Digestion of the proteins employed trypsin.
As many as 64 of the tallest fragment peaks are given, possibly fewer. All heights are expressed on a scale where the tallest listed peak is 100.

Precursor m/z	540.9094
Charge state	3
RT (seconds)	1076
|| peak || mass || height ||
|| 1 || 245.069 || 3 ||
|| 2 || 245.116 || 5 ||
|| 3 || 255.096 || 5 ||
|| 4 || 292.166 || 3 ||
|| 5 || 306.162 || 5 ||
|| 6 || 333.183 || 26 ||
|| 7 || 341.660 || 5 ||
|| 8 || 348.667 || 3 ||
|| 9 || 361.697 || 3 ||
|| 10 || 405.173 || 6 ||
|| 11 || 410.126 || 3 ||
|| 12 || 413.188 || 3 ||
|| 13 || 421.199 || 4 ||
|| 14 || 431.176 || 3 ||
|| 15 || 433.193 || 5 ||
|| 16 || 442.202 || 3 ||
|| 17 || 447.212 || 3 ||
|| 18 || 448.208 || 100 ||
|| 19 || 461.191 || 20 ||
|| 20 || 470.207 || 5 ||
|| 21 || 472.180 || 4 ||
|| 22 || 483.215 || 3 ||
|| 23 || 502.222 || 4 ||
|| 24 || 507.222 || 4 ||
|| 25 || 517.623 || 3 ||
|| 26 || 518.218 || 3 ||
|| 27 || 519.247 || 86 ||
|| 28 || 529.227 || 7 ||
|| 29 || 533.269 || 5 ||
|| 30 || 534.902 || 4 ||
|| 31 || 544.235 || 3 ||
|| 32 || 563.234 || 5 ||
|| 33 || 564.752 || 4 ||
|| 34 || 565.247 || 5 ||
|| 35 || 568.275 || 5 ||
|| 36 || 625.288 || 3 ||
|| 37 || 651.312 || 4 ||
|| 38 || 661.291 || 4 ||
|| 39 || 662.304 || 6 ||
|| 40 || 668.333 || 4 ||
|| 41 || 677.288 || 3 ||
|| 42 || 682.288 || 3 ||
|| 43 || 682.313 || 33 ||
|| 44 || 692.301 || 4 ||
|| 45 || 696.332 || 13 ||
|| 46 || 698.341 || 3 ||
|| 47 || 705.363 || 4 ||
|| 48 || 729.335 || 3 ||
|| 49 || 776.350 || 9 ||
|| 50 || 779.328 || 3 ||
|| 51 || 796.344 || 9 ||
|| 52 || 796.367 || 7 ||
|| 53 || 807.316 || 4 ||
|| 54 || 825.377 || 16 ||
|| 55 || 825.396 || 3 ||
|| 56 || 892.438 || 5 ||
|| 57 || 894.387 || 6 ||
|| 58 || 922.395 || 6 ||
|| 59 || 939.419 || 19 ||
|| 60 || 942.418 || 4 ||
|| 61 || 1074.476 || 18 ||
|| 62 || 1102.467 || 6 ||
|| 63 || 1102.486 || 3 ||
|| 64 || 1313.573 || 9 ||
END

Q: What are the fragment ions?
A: 448.208 y4, 519.247 y5, 682.313 y6, 333.183 y3, 939.419 b8, 825.377 b7, 696.332 b6, 796.367 y7, 922.395 b8-NH3, 405.173 internal EFGA, 341.660 y6++, 568.275 b4, 470.207 b8++, 668.333 a6, 534.902 precursor-H2O+++, 502.222 y5-NH3, 348.667 b6++, 518.218 y10-H2O++, 292.166 b2, 413.188 b7++, 779.328 y7-NH3, 625.288 b5, 729.335 y13++, 1102.486 b9

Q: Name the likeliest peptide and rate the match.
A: {"YKEFGAENYADASR": "99%"}

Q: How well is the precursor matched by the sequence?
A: A theoretical m/z of 540.9145 puts the error at -9.4 ppm.

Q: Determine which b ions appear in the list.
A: b2, b4, b5, b6, b7, b8 and b9.